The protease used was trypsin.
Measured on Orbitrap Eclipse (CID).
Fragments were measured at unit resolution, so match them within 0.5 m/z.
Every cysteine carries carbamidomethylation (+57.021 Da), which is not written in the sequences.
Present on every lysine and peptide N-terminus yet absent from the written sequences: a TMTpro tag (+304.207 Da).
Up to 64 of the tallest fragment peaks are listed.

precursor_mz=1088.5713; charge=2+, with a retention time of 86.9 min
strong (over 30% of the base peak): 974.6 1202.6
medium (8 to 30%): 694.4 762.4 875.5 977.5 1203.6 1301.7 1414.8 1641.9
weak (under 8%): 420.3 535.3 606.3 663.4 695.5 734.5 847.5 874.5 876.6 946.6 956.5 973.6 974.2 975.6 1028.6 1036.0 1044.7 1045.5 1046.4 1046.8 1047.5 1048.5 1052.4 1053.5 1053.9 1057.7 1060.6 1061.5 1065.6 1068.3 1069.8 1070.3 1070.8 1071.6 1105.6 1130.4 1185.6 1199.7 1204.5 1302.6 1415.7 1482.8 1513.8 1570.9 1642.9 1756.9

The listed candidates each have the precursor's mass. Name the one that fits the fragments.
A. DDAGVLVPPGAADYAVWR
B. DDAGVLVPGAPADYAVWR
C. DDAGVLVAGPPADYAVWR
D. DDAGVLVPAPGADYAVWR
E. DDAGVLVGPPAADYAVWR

The answer is B, DDAGVLVPGAPADYAVWR. Matched b and y ions stand at 18 for A, 21 for B, 19 for C, 18 for D and 17 for E.

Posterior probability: 0.99
Fragment annotation: 694.4 (y5); 977.5 (y8); 1048.5 (y9); 1105.6 (y10); 1202.6 (y11); 1301.7 (y12); 1414.8 (y13); 1570.9 (y15); 1641.9 (y16); 1756.9 (y17); 420.3 (b1); 535.3 (b2); 606.3 (b3); 663.4 (b4); 762.4 (b5); 875.5 (b6); 974.6 (b7); 1199.7 (b10); 1482.8 (b13); 956.5 (b7-H2O); 1053.5 (b8-H2O); 734.5 (a5); 946.6 (a7); 695.5 (y5+i); 876.6 (b6+i); 975.6 (b7+i); 1203.6 (y11+i); 1302.6 (y12+i); 1415.7 (y13+i); 1642.9 (y16+i)